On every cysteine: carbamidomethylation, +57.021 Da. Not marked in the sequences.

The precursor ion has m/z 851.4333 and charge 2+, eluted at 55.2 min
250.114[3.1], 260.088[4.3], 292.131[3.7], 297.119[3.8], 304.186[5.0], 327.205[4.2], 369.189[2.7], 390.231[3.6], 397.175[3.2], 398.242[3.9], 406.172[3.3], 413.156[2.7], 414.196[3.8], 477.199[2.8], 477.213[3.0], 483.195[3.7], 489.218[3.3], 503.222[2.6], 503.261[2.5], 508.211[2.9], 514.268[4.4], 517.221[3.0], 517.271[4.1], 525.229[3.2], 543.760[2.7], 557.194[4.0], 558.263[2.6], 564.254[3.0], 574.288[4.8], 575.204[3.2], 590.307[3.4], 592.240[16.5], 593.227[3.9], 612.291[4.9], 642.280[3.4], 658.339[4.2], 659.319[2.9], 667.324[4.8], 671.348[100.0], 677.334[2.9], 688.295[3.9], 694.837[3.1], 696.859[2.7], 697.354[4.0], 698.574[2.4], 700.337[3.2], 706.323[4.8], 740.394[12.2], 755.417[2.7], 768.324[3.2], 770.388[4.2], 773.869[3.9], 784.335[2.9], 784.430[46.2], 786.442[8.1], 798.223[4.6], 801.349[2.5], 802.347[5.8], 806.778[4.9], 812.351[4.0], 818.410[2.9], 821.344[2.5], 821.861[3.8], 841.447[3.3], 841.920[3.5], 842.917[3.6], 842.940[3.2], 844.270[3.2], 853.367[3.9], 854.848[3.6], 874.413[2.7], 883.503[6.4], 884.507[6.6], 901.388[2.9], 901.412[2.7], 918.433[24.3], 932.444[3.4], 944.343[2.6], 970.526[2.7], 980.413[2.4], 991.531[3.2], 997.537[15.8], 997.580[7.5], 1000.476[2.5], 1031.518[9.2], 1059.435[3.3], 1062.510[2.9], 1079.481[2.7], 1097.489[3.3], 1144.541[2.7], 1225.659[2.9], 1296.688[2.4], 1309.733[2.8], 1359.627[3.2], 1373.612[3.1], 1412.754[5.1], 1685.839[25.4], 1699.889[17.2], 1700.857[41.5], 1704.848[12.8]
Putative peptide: YQNADINVLPADNVR (99%)
PTMs: none
Theoretical neutral mass: 1700.8482 Da
Error: +2.3 ppm
Matched intensity: 44%
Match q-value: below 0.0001
From protein: SusC-like TonB-dependent receptor (Fjoh_3945, A5FCW4)
Order not shown by the fragments: Y1-Q2, D12-R15
Ions assigned: b2 at 292.13 | internal INV at 327.21 | b3 at 406.17 | internal NADI at 414.20 | b4 at 477.21 | y4 at 503.26 | y5 at 574.29 | b5-NH3 at 575.20 | b5 at 592.24 | y6 at 671.35 | b6-NH3 at 688.30 | y13-H2O++ at 696.86 | y13-NH3++ at 697.35 | y7 at 784.43 | b7-H2O at 801.35 | b7-NH3 at 802.35 | prec-NH3++ at 842.92 | y8 at 883.50 | y8 isotope at 884.51 | b8-NH3 at 901.41 | b8 at 918.43 | y9 at 997.54 | b9 at 1031.52 | y11 at 1225.66 | y12 at 1296.69

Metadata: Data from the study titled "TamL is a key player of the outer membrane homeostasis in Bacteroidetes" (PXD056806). Taxonomy: Flavobacterium johnsoniae. Sample details: medium: CYE medium. The proteins underwent trypsin digestion. The experiment used timsTOF Pro as its mass spectrometer.